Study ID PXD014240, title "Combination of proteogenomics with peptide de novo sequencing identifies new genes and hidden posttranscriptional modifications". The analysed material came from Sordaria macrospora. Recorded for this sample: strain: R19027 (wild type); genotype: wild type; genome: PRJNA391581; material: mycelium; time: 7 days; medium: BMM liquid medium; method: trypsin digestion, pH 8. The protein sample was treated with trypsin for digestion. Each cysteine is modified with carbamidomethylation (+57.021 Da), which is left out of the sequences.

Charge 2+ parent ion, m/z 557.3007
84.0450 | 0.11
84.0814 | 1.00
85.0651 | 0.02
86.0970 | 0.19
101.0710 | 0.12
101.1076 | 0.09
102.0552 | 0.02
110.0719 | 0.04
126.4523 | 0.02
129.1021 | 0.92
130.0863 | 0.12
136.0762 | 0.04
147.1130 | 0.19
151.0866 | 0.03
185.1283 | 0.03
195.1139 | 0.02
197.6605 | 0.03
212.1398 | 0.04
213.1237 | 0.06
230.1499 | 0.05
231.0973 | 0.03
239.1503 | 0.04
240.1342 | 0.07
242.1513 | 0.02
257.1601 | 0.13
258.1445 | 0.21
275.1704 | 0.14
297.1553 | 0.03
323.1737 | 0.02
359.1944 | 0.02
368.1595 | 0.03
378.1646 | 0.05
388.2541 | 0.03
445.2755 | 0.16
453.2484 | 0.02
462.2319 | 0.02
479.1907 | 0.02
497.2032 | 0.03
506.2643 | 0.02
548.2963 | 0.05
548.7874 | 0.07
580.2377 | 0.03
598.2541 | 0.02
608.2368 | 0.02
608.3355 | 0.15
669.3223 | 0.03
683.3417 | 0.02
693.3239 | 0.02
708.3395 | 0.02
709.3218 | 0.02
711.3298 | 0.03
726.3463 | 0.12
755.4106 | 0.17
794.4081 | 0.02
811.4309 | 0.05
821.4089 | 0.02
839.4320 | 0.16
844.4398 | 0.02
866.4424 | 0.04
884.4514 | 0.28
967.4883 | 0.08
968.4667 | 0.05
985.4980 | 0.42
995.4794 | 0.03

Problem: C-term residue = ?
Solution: K (lysine).

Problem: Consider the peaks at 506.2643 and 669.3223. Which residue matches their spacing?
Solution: Peak-to-peak difference 163.0580; matches tyrosine (Y), residue mass 163.0633.

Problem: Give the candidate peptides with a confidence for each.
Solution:
  KTEFYGIQK, confident

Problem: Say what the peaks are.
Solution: K-NH3 immonium at 84.0814 | y1-H2O at 129.1021 | y8 at 985.4980 | y7 at 884.4514 | y2-NH3 at 258.1445 | L/I immonium at 86.0970 | y1 at 147.1130 | y6 at 755.4106 | y4 at 445.2755 | b7 at 839.4320 | y5 at 608.3355 | y2 at 275.1704 | y2-H2O at 257.1601 | Q immonium at 101.0710 | y1-NH3 at 130.0863 | b6 at 726.3463 | E-H2O immonium at 84.0450 | a1 at 101.1076 | b8 at 967.4883 | p-NH3^2 at 548.7874 | b2-NH3 at 213.1237 | p-H2O^2 at 548.2963 | a7 at 811.4309 | y8-NH3 at 968.4667 | b2 at 230.1499 | internal-TEF at 378.1646 | Y immonium at 136.0762 | y7-H2O at 866.4424 | b2-H2O at 212.1398 | internal-TE at 231.0973 | b5 at 669.3223 | internal-FYG at 368.1595 | internal-EFYG at 497.2032 | y3 at 388.2541 | b7-H2O at 821.4089 | b6-NH3 at 709.3218 | b3 at 359.1944 | internal-YGIQ at 462.2319 | internal-IQ at 242.1513 | b6-H2O at 708.3395 | b4 at 506.2643 | E immonium at 102.0552

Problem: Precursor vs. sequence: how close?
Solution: m/z calculated: 557.3006. Resulting error: +0.2 ppm.

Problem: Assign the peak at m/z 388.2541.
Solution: The ion at m/z 388.2541 is y3, corresponding to the last 3 residues (IQK), charge 1+.

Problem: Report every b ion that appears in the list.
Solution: b2, b3, b4, b5, b6, b7 and b8.